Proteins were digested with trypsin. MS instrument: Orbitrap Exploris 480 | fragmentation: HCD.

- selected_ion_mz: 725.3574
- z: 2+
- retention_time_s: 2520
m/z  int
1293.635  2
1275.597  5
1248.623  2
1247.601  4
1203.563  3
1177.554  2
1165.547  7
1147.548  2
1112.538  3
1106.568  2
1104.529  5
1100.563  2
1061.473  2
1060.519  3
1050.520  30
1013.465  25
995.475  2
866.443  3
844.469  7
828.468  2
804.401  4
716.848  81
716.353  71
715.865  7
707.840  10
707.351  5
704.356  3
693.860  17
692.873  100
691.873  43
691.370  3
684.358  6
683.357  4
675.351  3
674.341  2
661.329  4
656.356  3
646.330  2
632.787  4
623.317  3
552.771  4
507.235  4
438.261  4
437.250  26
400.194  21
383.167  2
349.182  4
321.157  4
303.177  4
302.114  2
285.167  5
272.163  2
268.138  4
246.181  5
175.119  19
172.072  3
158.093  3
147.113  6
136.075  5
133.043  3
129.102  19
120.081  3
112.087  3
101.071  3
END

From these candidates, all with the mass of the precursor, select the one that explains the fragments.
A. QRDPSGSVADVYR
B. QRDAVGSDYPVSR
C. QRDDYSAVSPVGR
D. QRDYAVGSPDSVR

A, QRDPSGSVADVYR. The number of matched b and y ions is 14 for A, 7 for B, 8 for C and 7 for D.

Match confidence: 99%
Fragment matches: 175.119: y1 | 437.250: y3 | 623.317: y5 | 866.443: y8 | 1050.520: y10 | 1165.547: y11 | 661.329: y12++ | 285.167: b2 | 400.194: b3 | 321.157: b6++ | 1013.465: b10 | 507.235: b10++ | 1112.538: b11 | 1275.597: b12 | 158.093: y1-NH3 | 1147.548: y11-H2O | 268.138: b2-NH3 | 383.167: b3-NH3 | 101.071: a1 | 1247.601: a12 | 716.353: p-H2O++ | 716.848: p-NH3++ | 112.087: imm. R-NH3 | 136.075: imm. Y